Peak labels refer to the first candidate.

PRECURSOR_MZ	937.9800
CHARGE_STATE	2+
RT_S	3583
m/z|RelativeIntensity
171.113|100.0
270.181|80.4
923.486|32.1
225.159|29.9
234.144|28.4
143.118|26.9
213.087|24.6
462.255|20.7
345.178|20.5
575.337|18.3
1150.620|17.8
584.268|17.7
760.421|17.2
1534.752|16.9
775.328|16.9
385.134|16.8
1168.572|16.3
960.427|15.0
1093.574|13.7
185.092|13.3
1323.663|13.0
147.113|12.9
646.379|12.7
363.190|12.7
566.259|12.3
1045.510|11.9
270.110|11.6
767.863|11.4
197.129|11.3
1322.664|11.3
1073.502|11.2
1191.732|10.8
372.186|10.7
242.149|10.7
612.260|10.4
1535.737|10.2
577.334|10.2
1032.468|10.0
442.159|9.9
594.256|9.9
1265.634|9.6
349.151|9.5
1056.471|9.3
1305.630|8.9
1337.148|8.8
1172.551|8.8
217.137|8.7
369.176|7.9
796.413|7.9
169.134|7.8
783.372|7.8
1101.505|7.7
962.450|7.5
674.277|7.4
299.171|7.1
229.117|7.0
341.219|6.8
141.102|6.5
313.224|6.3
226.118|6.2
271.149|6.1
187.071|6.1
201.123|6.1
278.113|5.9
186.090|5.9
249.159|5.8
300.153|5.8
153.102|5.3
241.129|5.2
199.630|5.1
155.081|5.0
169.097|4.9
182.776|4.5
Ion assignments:
* 141.102 = internal AP-CO
* 143.118 = a(2)
* 147.113 = y(1)
* 153.102 = b(2)-H2O
* 169.097 = internal AP
* 171.113 = b(2)
* 185.092 = internal PD-CO
* 201.123 = internal VE-CO
* 213.087 = internal PD
* 229.117 = internal VE
* 234.144 = y(2)
* 242.149 = internal AVA
* 270.110 = internal PDG
* 270.181 = b(3)
* 278.113 = internal YN
* 299.171 = internal NAL
* 313.224 = a(4)
* 341.219 = b(4)
* 345.178 = y(3)-H2O
* 349.151 = internal YNA
* 363.190 = y(3)
* 385.134 = internal PDGN[+0.9840]
* 442.159 = internal PDGN[+0.9840]G
* 462.255 = y(4)
* 575.337 = y(5)
* 646.379 = y(6)
* 760.421 = y(7)
* 767.863 = y(15)++
* 923.486 = y(8)
* 1093.574 = y(10)
* 1150.620 = y(11)
* 1265.634 = y(12)
* 1305.630 = y(13)-NH3
* 1322.664 = y(13)
* 1323.663 = y(13) 13C
* 1534.752 = y(15)
Putative peptide: VAVAPDGN[+0.9840]GGIYNALVESK [near certain]
Mods: deamidation on N8
Formula: C82H131N21O29
Theoretical neutral mass: 1873.9422 Da
Precursor mass error: +1.8 ppm
Protein match: UDP-N-acetylglucosamine diphosphorylase (MMYC01_204147, A0A175W8M9)
Neutral mass: 1873.945 Da

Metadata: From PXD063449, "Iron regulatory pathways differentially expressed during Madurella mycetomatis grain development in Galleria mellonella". Origin (species): Madurella mycetomatis. Experimental condition: strain: MM55; material: mycelia; treatment: iron limitation; time: 7 days; medium: iron-deplete yeast nitrogen base with glucose and glutamine, pH 6.5; extract: SDS lysate, FASP tryptic digest. Proteins were proteolysed with trypsin. These are HCD spectra acquired on Q Exactive.